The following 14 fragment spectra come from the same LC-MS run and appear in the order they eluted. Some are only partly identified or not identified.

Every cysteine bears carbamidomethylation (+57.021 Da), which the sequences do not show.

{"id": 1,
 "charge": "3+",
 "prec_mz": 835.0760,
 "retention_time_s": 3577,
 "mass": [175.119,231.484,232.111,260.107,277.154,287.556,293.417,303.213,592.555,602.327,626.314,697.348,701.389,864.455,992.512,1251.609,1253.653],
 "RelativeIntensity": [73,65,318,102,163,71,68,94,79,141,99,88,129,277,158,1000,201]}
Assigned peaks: -
Call: unassigned

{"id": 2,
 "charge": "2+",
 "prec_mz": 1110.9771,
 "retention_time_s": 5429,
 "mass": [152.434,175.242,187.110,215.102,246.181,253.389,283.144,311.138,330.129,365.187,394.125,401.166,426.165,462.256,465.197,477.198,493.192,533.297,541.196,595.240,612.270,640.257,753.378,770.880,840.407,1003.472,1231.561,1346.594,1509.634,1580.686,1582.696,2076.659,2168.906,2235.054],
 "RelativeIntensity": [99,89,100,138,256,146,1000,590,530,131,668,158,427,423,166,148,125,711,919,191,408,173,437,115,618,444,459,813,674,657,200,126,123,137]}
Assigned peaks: 187.110 -> int DV-CO; 215.102 -> int DV; 246.181 -> y2; 283.144 -> a2; 311.138 -> b2; 330.129 -> int DDV; 394.125 -> int YDD; 401.166 -> int DDVA; 426.165 -> b3; 462.256 -> y4; 493.192 -> int YDDV; 533.297 -> y5; 541.196 -> b4; 612.270 -> a5; 640.257 -> b5; 753.378 -> y7; 840.407 -> y8; 1003.472 -> y9; 1231.561 -> y11; 1346.594 -> y12; 1509.634 -> y13; 1580.686 -> y14
Call: FYDDVAYDNNYSGYATDVK as its M+1 isotope
Confidence in the match: 99%
PTMs: none; Share of listed intensity explained: 87%; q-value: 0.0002

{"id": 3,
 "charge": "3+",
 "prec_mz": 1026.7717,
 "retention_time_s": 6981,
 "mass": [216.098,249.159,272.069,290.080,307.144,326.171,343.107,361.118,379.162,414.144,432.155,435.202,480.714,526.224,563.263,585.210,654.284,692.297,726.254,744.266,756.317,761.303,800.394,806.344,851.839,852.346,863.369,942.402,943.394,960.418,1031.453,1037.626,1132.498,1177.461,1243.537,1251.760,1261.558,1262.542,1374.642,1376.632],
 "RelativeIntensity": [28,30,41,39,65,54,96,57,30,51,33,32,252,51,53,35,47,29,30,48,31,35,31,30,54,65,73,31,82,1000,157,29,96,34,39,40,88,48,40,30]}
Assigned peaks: 216.098 -> int TN; 272.069 -> b2-H2O; 290.080 -> b2; 307.144 -> y2; 343.107 -> b3-H2O; 361.118 -> b3; 379.162 -> int TNY; 414.144 -> b4-H2O; 432.155 -> b4; 435.202 -> y3; 480.714 -> y8 2+; 526.224 -> int PGNEQ; 563.263 -> y4; 585.210 -> b6-H2O; 654.284 -> int PGNEQQ; 692.297 -> y5; 744.266 -> b8-NH3; 806.344 -> y6; 863.369 -> y7; 942.402 -> y8-H2O; 943.394 -> y8-NH3; 960.418 -> y8; 1031.453 -> y9; 1132.498 -> y10; 1177.461 -> b11; 1243.537 -> y11-H2O; 1261.558 -> y11; 1374.642 -> y12
Call: ECAANGGTWTEFTNYLETAPGNEQQCK as its M+2 isotope
Confidence in the match: 75%
Alternative assignments: ECAANGGTWTEFTN[Deamidated]YLETAPGNEQQCK as its M+1 isotope, probability 15%; ECAAN[Deamidated]GGTWTEFTNYLETAPGNEQQCK as its M+1 isotope, probability 5%

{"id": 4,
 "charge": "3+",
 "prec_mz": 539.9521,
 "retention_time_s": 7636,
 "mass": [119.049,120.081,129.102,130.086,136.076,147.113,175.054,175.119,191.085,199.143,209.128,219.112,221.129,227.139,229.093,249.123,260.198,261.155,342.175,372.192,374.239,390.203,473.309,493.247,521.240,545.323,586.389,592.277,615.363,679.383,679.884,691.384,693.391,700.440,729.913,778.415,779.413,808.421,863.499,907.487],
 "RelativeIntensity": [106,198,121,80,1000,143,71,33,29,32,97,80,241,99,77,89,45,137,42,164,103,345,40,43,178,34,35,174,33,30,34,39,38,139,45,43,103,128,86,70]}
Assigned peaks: 129.102 -> y1-H2O; 130.086 -> y1-NH3; 136.076 -> imm(Y); 147.113 -> y1; 199.143 -> a2; 209.128 -> b2-H2O; 227.139 -> b2; 229.093 -> int NN; 260.198 -> y2; 342.175 -> int NNL; 372.192 -> b3-H2O; 390.203 -> b3; 493.247 -> a4; 521.240 -> b4; 586.389 -> y5; 592.277 -> b5; 700.440 -> y6; 863.499 -> y7
Call: [Delta:H(2)C(2)]-LSYMAYYNNLVLK
Confidence in the match: 90%
PTMs: an acetaldehyde adduct on the N-terminus; Share of listed intensity explained: 63%; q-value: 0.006

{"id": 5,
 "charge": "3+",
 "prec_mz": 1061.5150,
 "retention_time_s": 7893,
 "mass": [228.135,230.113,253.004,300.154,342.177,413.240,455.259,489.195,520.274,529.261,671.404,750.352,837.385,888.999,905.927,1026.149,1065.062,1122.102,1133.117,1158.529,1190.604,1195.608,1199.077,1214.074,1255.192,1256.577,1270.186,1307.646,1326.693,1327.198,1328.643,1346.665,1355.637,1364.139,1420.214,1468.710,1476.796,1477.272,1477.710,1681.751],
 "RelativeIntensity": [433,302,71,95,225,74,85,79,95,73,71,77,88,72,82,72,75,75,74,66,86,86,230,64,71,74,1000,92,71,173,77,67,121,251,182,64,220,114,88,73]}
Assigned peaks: 228.135 -> b2; 342.177 -> b3; 455.259 -> b4; 520.274 -> y5; 750.352 -> y7; 837.385 -> y8; 1199.077 -> y21 2+; 1256.577 -> y22 2+; 1355.637 -> b12-NH3; 1364.139 -> y24 2+; 1468.710 -> y26-H2O 2+; 1477.710 -> y26 2+; 1681.751 -> y15
Call: NLNINTN[Deamidated]PLDVYKGWVNQMESETGQTSK as its M+1 isotope
Confidence in the match: 55%
Alternative assignments: NLNIN[Deamidated]TNPLDVYKGWVNQMESETGQTSK as its M+1 isotope, probability 20%; NLNINTNPLDVYKGWVNQMESETGQTSK as its M+2 isotope, probability 15%

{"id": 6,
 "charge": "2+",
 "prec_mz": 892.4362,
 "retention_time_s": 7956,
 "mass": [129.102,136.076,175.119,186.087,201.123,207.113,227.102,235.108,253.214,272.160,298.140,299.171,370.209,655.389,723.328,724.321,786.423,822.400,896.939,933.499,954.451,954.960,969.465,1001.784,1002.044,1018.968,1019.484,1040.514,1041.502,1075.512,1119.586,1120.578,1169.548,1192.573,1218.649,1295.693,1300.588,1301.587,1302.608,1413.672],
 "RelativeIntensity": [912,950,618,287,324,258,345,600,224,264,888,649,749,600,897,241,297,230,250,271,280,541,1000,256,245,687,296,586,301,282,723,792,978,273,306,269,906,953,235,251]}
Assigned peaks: 175.119 -> y1; 299.171 -> b3; 370.209 -> b4; 723.328 -> y6; 822.400 -> y7; 969.465 -> y8; 1040.514 -> y9; 1169.548 -> y10; 1300.588 -> y11; 1301.587 -> y11 13C; 1413.672 -> y12
Call: LANALMEAFVSCGLMR as its M+1 isotope
Confidence in the match: 99%
PTMs: only the fixed ones; Share of listed intensity explained: 39%; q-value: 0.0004

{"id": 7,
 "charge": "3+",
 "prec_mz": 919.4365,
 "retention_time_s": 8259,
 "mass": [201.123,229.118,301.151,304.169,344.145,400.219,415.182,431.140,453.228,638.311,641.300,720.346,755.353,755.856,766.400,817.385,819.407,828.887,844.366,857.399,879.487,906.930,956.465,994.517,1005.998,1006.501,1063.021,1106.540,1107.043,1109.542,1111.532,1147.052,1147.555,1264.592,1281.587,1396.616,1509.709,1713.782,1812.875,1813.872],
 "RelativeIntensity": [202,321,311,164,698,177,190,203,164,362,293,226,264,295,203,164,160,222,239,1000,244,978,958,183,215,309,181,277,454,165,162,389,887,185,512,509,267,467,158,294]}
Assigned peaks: 201.123 -> a2; 229.118 -> b2; 301.151 -> int SNV; 344.145 -> b3; 400.219 -> int SNVV; 415.182 -> b4; 431.140 -> int DDAE; 453.228 -> y3; 638.311 -> y5; 641.300 -> y11 2+; 755.353 -> y13 2+; 755.856 -> y13 2+ 13C; 766.400 -> y6; 828.887 -> y14 2+; 844.366 -> b8; 857.399 -> y15 2+; 879.487 -> y7; 906.930 -> y16 2+; 956.465 -> y17 2+; 994.517 -> y8; 1005.998 -> y18 2+; 1006.501 -> y18 2+ 13C; 1063.021 -> y19 2+; 1106.540 -> y20 2+; 1107.043 -> y20 2+ 13C; 1109.542 -> y9; 1281.587 -> y11; 1396.616 -> y12; 1509.709 -> y13; 1713.782 -> y15; 1812.875 -> y16; 1813.872 -> y16 13C
Call: LDDAESNVVVGFLDGDDDLKNAFMR as its M+1 isotope
Confidence in the match: 99%
PTMs: none; Share of listed intensity explained: 83%; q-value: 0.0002

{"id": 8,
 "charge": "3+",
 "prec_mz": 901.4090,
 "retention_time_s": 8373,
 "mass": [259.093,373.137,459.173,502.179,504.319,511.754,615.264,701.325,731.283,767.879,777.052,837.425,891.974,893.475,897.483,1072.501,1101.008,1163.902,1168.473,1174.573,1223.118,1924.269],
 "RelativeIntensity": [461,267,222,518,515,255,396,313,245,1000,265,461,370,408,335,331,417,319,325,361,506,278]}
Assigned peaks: 259.093 -> int EE; 373.137 -> b3; 502.179 -> b4; 504.319 -> y4; 615.264 -> b5; 767.879 -> y13 2+; 837.425 -> y7; 1168.473 -> b9
Call: [Carbamyl]-AEEELMQYMPVKDEEDMSPFLK
Confidence in the match: 40%

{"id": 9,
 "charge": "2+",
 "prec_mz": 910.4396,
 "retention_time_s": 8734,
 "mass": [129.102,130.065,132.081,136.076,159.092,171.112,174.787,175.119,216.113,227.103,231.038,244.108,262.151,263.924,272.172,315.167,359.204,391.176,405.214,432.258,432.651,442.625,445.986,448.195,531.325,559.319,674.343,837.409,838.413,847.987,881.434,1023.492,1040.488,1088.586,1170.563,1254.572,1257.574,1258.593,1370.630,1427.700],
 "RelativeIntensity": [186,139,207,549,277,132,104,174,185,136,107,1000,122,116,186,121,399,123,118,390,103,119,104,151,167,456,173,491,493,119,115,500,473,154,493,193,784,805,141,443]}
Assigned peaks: 136.076 -> imm(Y); 159.092 -> imm(W); 171.112 -> int GL; 175.119 -> y1; 216.113 -> a2; 244.108 -> b2; 272.172 -> y2; 359.204 -> y3; 391.176 -> b3; 405.214 -> int FGLS; 448.195 -> b4; 559.319 -> y5; 674.343 -> y6; 837.409 -> y7; 838.413 -> y7 13C; 1023.492 -> y8; 1170.563 -> y9; 1257.574 -> y10; 1427.700 -> y12
Call: GWFGLSFWYDTVSPR as its M+2 isotope
Confidence in the match: 99%
PTMs: none; Share of listed intensity explained: 63%; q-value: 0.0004

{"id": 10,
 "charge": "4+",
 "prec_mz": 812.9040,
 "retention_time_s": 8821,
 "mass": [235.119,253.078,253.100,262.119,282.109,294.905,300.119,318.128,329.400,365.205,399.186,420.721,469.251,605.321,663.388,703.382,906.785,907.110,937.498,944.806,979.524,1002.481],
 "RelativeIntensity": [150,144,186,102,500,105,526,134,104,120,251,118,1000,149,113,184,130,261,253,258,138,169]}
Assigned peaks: 235.119 -> int PH; 262.119 -> int FN; 300.119 -> b3-H2O; 318.128 -> b3; 399.186 -> b4-H2O; 420.721 -> y7 2+; 469.251 -> y8 2+; 703.382 -> y6; 906.785 -> y23 3+; 937.498 -> y8
Call: DTTVIFNLWGVHLDPTEWADPHVFNPAR as its M+1 isotope
Confidence in the match: 55%

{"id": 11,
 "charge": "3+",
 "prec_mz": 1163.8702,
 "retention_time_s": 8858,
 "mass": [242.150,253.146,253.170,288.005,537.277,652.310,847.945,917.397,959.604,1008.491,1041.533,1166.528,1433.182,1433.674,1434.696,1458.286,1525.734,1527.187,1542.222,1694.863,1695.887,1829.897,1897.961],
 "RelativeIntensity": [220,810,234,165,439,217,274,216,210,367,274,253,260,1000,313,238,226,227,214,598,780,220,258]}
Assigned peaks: 537.277 -> y5; 652.310 -> y6; 847.945 -> y15 2+; 1041.533 -> y9; 1433.182 -> y24 2+; 1433.674 -> y24 2+ 13C; 1694.863 -> y15
Call: FMQTDPNWSNFFYDPEADKIYLLDFGASR as its M+2 isotope
Confidence in the match: 45%
Alternative assignments: FMQTDPN[Deamidated]WSNFFYDPEADKIYLLDFGASR as its M+1 isotope, probability 5%; FMQTDPNWSN[Deamidated]FFYDPEADKIYLLDFGASR as its M+1 isotope, probability 5%

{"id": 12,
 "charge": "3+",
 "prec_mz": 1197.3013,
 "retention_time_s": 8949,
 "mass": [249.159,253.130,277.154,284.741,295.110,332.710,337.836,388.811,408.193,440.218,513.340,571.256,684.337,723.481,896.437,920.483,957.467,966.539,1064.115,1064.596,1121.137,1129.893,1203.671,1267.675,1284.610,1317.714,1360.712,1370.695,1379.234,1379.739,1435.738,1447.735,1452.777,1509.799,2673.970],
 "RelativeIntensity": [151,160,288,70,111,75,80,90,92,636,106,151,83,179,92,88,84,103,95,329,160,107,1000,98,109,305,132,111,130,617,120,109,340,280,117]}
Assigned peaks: 249.159 -> a2; 277.154 -> b2; 295.110 -> int YM; 408.193 -> int LYM; 440.218 -> b3; 513.340 -> y5; 571.256 -> b4; 684.337 -> b5; 723.481 -> y7; 1064.596 -> y19 2+; 1121.137 -> y20 2+; 1379.739 -> y25 2+; 1509.799 -> y27 2+
Call: YLYMIFSDDSLLPLDKWVIN[Deamidated]TEAHPLPVIGK as its M+1 isotope
Confidence in the match: 60%
Alternative assignments: YLYMIFSDDSLLPLDKWVINTEAHPLPVIGK as its M+2 isotope, probability 30%

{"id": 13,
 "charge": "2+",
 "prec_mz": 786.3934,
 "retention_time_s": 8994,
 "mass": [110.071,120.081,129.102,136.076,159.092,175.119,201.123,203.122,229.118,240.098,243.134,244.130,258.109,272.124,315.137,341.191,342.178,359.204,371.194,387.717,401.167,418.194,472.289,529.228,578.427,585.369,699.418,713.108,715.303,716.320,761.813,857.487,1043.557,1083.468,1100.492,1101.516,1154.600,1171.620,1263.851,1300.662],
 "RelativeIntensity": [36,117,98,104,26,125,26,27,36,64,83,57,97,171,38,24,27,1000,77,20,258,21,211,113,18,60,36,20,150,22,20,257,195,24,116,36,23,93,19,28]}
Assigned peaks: 159.092 -> imm(W); 175.119 -> y1; 240.098 -> int EQ-H2O; 243.134 -> int IE; 244.130 -> a2; 258.109 -> int EQ; 272.124 -> b2; 341.191 -> y3-H2O; 342.178 -> y3-NH3; 359.204 -> y3; 371.194 -> int IEQ; 401.167 -> b3; 472.289 -> y4; 529.228 -> b4; 585.369 -> y5; 699.418 -> y6; 715.303 -> b5; 857.487 -> y8; 1043.557 -> y9; 1083.468 -> b9-NH3; 1100.492 -> b9; 1154.600 -> y10-NH3; 1171.620 -> y10; 1300.662 -> y11
Call: [Carbamyl]-DIEQWASNLLPSR
Confidence in the match: 85%
PTMs: carbamylation on the N-terminus; Share of listed intensity explained: 83%; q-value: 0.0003

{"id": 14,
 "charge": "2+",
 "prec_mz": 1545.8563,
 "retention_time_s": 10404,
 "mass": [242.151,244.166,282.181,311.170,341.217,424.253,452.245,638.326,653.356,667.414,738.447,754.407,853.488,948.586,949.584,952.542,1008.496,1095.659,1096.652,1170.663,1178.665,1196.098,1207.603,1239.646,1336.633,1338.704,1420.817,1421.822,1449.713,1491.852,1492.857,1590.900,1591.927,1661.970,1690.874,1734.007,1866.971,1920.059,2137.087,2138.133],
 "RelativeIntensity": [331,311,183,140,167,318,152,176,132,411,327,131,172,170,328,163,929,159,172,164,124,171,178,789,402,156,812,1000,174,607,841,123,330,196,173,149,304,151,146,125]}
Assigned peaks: 242.151 -> int AAV; 244.166 -> y2; 282.181 -> int PLA; 311.170 -> int APAA; 424.253 -> int PAAAI; 653.356 -> b7; 667.414 -> y7; 738.447 -> y8; 853.488 -> b9; 948.586 -> y10; 949.584 -> y10 13C; 952.542 -> b10; 1095.659 -> y11; 1170.663 -> b12; 1338.704 -> b14-H2O; 1420.817 -> y14; 1421.822 -> y14 13C; 1491.852 -> y15; 1492.857 -> y15 13C; 1590.900 -> y16; 1661.970 -> y17
Call: NGVTPLASIVAFADAAVAPIDFPIAPAAAIPK as its M+2 isotope
Confidence in the match: 90%
PTMs: none; Share of listed intensity explained: 59%; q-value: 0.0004

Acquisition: The sample analysed here came from Nematostella vectensis. The sample was digested using trypsin. Setup: Q Exactive, HCD.